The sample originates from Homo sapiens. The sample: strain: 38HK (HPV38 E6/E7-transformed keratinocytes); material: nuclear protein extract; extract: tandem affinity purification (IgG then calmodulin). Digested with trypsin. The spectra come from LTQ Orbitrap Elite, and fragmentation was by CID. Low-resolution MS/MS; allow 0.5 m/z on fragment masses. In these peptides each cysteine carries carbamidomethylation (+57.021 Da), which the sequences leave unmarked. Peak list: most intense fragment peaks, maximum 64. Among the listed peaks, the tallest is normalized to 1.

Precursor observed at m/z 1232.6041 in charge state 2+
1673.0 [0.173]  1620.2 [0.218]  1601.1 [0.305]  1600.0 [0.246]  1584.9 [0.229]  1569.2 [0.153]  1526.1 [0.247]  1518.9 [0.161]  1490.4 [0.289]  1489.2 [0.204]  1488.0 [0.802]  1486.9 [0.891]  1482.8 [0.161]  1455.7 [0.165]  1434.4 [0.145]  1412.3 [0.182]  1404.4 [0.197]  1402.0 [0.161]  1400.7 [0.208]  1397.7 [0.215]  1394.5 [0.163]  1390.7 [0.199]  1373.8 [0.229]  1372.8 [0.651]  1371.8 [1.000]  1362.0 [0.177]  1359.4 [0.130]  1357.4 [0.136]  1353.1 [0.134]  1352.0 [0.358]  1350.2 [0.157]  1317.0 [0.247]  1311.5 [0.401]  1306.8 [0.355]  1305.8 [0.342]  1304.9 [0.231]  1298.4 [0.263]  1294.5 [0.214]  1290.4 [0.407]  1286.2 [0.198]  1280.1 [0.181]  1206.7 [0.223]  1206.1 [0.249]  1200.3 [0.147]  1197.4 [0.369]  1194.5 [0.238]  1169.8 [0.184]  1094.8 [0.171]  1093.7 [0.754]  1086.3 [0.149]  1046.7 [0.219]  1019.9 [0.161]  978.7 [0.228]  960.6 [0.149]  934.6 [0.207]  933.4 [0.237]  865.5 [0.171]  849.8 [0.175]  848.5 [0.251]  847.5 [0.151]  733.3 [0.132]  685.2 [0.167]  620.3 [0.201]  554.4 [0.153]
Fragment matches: 620.3 = y5, 733.3 = y6 +L, 933.4 = y8 +AE, 1046.7 = y9 +L, 1371.8 = y12 +PDL, 1486.9 = y13 +D, 1600.0 = y14 +I, 865.5 = b7, 978.7 = b8 +I, 1093.7 = b9 +D, 1305.8 = b11 +PD, 554.4 = b5-NH3, 847.5 = b7-H2O, 848.5 = b7-NH3, 960.6 = b8-H2O, 1400.7 = b12-H2O, 1584.9 = b14-H2O, 1094.8 = b9 M+1, 1372.8 = y12 M+1, 1488.0 = y13 M+1, 1601.1 = y14 M+1
What it could be:
  QILSEMYIDPDLLAELSEEQK, probability 85%
Modifications: none | Calculated monoisotopic mass: 2463.2091 Da | Mass error: -6.3 ppm | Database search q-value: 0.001 | Protein's organism: Homo sapiens | Observed mass: 2463.194 Da | Order not shown by the fragments: Q1-Y7, P10-D11, A14-E15, S17-K21